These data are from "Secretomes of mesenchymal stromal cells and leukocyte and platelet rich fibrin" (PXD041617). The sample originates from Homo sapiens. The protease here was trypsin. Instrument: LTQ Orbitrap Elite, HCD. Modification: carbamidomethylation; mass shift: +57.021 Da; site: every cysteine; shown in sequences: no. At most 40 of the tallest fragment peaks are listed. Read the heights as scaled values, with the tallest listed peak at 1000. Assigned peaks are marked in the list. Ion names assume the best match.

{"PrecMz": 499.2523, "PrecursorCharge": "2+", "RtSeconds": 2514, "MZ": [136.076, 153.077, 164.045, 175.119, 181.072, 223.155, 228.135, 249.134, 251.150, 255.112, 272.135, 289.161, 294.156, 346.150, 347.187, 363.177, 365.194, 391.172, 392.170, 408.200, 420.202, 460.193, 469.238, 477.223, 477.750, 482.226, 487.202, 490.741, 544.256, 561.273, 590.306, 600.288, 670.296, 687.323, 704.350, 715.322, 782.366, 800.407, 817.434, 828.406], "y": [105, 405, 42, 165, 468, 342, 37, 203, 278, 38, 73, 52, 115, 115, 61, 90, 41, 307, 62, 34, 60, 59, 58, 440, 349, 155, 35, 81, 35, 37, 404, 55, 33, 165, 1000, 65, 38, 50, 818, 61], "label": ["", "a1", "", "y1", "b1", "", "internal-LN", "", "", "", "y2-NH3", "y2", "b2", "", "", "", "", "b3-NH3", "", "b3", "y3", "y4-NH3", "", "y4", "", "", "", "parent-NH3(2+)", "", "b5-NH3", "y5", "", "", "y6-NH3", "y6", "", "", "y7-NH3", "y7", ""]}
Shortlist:
- (+43.01)-HLNLGMNR	90%
Chemical formula: C40H68N16O12S | Monoisotopic mass: 996.4923 Da | Precursor error: -2.3 ppm | Matched intensity: 68% | Bond coverage: 7 of 7 | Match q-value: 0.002 | Protein match: Ras suppressor protein 1 (RSU1, Q15404) | Position in protein: 90-97